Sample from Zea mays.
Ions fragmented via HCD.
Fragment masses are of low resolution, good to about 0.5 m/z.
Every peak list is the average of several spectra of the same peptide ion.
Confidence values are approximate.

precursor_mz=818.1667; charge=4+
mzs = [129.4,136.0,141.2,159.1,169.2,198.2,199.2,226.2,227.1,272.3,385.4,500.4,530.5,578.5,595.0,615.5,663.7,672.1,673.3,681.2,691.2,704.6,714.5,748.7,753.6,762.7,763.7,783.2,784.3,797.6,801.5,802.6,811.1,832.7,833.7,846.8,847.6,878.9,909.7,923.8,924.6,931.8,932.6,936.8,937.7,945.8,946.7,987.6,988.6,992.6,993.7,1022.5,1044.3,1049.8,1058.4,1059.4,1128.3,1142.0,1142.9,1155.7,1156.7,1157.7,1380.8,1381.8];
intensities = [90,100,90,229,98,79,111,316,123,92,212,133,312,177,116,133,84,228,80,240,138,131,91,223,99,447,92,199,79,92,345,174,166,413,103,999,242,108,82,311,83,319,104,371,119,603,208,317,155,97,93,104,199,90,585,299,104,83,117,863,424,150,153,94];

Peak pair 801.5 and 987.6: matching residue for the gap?
Observed difference: 186.1. Matching residue: tryptophan (W). Residue mass: 186.1.

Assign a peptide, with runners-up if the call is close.
RLRPGGHGIDEATYPAPTPQPAWSVDDLPR
Reliability: confident
Alternatives: none

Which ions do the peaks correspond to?
159.1 = immonium W, 272.3 = y2, 385.4 = y3, 500.4 = y4, 530.5 = b10++, 578.5 = y10++, 595.0 = b11++, 615.5 = y5, 681.2 = b13++, 691.2 = y12++, 714.5 = y6, 762.7 = b14++, 801.5 = y7, 802.6 = y7 M+1, 811.1 = b15++, 846.8 = b16++, 878.9 = y24+++, 936.8 = b18-H2O++, 945.8 = b18++, 987.6 = y8, 988.6 = y8 M+1, 1058.4 = b20++ or y9, 1142.0 = b22++, 1155.7 = y10, 1156.7 = y10 M+1, 1380.8 = y12, 1381.8 = y12 M+1

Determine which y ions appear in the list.
y2, y3, y4, y5, y6, y7, y8, y10, y12 and y24.

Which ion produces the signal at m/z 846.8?
m/z 846.8 is due to b16++, that is, the first 16 residues (RLRPGGHGIDEATYPA), charge 2+.